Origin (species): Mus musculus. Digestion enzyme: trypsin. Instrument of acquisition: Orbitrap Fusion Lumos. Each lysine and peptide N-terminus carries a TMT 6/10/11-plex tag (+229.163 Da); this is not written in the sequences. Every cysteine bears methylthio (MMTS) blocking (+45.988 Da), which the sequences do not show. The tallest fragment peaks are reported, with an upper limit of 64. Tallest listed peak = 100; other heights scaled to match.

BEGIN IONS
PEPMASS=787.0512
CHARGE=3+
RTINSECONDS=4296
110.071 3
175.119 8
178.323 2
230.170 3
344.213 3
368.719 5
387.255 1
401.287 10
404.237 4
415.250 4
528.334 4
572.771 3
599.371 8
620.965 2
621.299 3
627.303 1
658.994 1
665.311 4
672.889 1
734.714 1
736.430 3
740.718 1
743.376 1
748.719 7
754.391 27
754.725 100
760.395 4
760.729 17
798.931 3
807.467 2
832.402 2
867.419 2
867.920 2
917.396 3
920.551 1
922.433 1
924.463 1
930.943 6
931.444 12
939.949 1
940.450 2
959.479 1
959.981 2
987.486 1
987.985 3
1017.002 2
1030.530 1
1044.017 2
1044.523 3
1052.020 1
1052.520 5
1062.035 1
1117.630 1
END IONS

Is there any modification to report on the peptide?
Yes. The peptide carries the following: phosphorylation on S9.

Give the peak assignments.
m/z 110.071: H immonium
m/z 175.119: y1
m/z 230.170: tag ion
m/z 344.213: b1
m/z 368.719: b5++
m/z 387.255: a2
m/z 401.287: y3
m/z 404.237: b6++
m/z 415.250: b2
m/z 528.334: b3
m/z 572.771: y9++
m/z 599.371: b4
m/z 665.311: y5
m/z 672.889: b11-H3PO4++
m/z 736.430: b5
m/z 754.391: parent-H3PO4+++
m/z 798.931: b13-H3PO4++
m/z 807.467: b6
m/z 867.419: y15-H3PO4++
m/z 867.920: y15-H3PO4++ isotope
m/z 917.396: y7
m/z 920.551: b7
m/z 930.943: b15-H3PO4++
m/z 931.444: b15-H3PO4++ isotope
m/z 959.479: y17-H3PO4++
m/z 959.981: y17-H3PO4++ isotope
m/z 987.486: b16-H3PO4++
m/z 987.985: b16-H3PO4++ isotope
m/z 1044.017: b17-H3PO4++
m/z 1044.523: b17-H3PO4++ isotope
m/z 1117.630: b9-H3PO4

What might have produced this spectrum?
1) NALAHALQS[+79.9663]ARHDCDLLR 0.99

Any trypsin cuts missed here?
Yes, 1: after R11.

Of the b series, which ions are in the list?
b1, b2, b3, b4, b5, b6 and b7.

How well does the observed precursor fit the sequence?
That is an error of +1.2 ppm, since the calculated m/z is 787.0502.

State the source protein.
Myosin-4 (Myh4, Q5SX39), residues 1331 to 1348; it is shared, with other genes numbering 1.